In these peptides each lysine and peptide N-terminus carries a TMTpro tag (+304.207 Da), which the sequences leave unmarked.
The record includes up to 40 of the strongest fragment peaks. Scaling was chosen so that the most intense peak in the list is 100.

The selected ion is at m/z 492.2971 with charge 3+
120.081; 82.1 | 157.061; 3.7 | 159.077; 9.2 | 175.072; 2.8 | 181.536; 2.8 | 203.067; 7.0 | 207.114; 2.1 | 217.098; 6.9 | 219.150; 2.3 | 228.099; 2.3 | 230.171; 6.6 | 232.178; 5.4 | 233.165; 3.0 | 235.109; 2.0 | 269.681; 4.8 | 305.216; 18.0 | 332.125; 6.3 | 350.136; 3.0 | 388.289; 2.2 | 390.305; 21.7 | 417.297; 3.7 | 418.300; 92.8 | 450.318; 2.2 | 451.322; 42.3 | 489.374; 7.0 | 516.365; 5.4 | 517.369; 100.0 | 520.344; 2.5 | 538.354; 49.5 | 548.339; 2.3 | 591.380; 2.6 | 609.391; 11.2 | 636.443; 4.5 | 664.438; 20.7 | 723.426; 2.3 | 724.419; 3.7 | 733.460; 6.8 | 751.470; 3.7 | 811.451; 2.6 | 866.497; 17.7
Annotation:
451.322 → y1
538.354 → y2
269.681 → y2²⁺
609.391 → y3
724.419 → y4
811.451 → y5
418.300 → b1
517.369 → b2
664.438 → b3
751.470 → b4
866.497 → b5
520.344 → y2-H2O
591.380 → y3-H2O
733.460 → b4-H2O
390.305 → a1
489.374 → a2
636.443 → a3
159.077 → int. AS
175.072 → int. SD-CO
203.067 → int. SD
207.114 → int. FS-CO
217.098 → int. FS-H2O
235.109 → int. FS
332.125 → int. FSD-H2O
350.136 → int. FSD
120.081 → immonium F
305.216 → intact tag
Suggested sequence: IVFSDASK
How sure: high, 99%
Close rivals: -
Modifications: only the fixed ones
Calculated monoisotopic mass: 1473.8688 Da
Precursor mass error: +0.4 ppm
Explained intensity: 92%
Bonds covered: 7 of 7
Organism: Mus musculus
Precursor neutral mass: 1473.869 Da
Residues the ladder does not order: none

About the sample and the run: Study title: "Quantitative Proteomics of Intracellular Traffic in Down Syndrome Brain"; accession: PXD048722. The specimen is from Mus musculus. Cortex synaptic (Triton-insoluble) fraction; urea/thiourea extraction, barocycler trypsin digestion, TMTpro 16plex labelling, high-pH reversed-phase fractionation with concatenation; nanoLC C18 on Orbitrap Eclipse with FAIMS (CV -45/-60/-75), HCD MS2. Experimental condition: strain: Ts65Dn x B6C3F1 offspring; material: cerebral cortex synaptic fraction; extract: Triton-insoluble synaptic fraction. Protein digestion was performed with trypsin.